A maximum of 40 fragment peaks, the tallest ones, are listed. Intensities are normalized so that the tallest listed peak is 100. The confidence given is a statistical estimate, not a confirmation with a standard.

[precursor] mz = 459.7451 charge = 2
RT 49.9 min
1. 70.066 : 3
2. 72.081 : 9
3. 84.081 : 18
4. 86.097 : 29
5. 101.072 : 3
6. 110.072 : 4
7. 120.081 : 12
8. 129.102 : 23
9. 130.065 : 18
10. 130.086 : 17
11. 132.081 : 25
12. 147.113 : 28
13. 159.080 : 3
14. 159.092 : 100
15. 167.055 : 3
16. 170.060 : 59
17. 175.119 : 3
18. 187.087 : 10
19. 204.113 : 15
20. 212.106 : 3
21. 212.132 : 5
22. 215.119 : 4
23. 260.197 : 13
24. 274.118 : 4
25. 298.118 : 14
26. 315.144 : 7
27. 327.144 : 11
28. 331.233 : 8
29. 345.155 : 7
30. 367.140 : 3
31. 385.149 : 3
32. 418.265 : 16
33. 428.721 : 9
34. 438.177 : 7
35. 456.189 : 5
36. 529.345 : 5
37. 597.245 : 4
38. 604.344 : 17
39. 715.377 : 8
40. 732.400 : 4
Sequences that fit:
  WQWSALK (confidence 99%)
Modifications: none
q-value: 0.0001
From protein: Phosphoketolase (FTRO_0080320, A0A3F3H105)
Precursor neutral mass: 917.476 Da
Residues whose order the peaks leave open: none
What each peak is: y1+ at 147.113, y2+ at 260.197, y3+ at 331.233, y4+ at 418.265, y5+ at 604.344, y6+ at 732.400, b2+ at 315.144, y1-H2O+ at 129.102, y1-NH3+ at 130.086, y6-NH3+ at 715.377, b2-NH3+ at 298.118, internal WS at 274.118, internal WSA-H2O at 327.144, internal WSA at 345.155, imm K-NH3 at 84.081, imm L/I at 86.097, imm Q at 101.072, imm W at 159.092

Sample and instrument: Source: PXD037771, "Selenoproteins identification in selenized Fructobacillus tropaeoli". The origin of the sample is Fructobacillus tropaeoli. Recorded for this sample: strain: CRL 2034; material: cell-free extract; medium: MRSf; time: 24 h growth; extract: size-exclusion chromatography selenium peak fraction, trypsin digest. The protease used was trypsin. Instrument: Q Exactive HF; fragmentation: HCD.